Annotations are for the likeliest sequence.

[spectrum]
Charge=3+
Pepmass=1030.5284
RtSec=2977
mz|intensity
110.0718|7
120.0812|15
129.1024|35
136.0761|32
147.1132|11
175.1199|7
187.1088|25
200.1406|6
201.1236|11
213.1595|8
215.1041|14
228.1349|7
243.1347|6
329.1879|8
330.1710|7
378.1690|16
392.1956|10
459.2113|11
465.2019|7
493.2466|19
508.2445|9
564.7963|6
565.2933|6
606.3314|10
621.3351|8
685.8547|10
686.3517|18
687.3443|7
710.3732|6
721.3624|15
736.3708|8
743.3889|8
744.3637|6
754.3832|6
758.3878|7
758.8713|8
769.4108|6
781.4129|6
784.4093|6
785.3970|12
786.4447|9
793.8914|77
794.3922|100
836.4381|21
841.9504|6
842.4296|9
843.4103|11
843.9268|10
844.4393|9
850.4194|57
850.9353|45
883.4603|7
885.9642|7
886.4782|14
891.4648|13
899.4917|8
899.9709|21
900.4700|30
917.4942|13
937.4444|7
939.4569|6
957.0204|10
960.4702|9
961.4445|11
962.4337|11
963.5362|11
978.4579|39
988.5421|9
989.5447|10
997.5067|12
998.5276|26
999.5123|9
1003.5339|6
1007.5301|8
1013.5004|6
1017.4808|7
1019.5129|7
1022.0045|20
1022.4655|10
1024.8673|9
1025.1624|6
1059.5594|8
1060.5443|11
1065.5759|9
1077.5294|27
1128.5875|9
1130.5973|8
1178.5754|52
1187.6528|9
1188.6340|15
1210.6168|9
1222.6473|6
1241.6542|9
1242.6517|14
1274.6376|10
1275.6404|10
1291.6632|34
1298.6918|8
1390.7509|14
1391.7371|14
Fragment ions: y1+ +K = 147.1132 | y3+ +NM = 392.1956 | y4+ +T = 493.2466 | y5+ +I = 606.3314 | y6+ +D = 721.3624 | y8+ +QE = 978.4579 | y9+ +V = 1077.5294 | y10+ +T = 1178.5754 | y11+ +L = 1291.6632 | y12+ +V = 1390.7509 | b2+ +DV = 215.1041 | b3+ +Y = 378.1690 | b4+ +S = 465.2019 | b9++ = 508.2445 | b10+ +L = 1128.5875 | b10++ = 564.7963 | b11+ +I = 1241.6542 | b11++ = 621.3351 | b12++ +E = 685.8547 | b13++ +T = 736.3708 | b14++ +D = 793.8914 | b15++ +L = 850.4194 | b16++ +V = 899.9709 | b22++ = 1242.6517 | y1-H2O+ = 129.1024 | y8-NH3+ = 961.4445 | y11-NH3+ = 1274.6376 | y12-NH3++ = 687.3443 | b16-NH3++ = 891.4648 | b18-NH3++ = 998.5276 | a2+ = 187.1088 | precursor-NH3+++ = 1024.8673 | internal VQ-CO = 200.1406 | internal TV = 201.1236 | internal LV = 213.1595 | internal VQ = 228.1349 | internal IE = 243.1347 | internal IETD = 459.2113 | H immonium = 110.0718 | Y immonium = 136.0761 | b10++ M+1 = 565.2933 | b14++ M+1 = 794.3922 | b16++ M+1 = 900.4700 | y11-NH3+ M+1 = 1275.6404
Sequences that fit:
1) DVYSGLDKHLIETDLVLTVQEDITNMK (confidence 0.99)
Explained intensity: 61% | Cleavages seen: 19 of 26 | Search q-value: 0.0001 | From protein: Small ribosomal subunit protein uS13 (rps13, Q6LXN1) | Position in protein: 86-112

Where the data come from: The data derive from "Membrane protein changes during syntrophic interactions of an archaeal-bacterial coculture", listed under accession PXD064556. Organisms in this study: Nitratidesulfovibrio vulgaris str. Hildenborough and Methanococcus maripaludis S2. The digesting enzyme was trypsin. The spectra come from Orbitrap Exploris 480, and fragmentation was by HCD.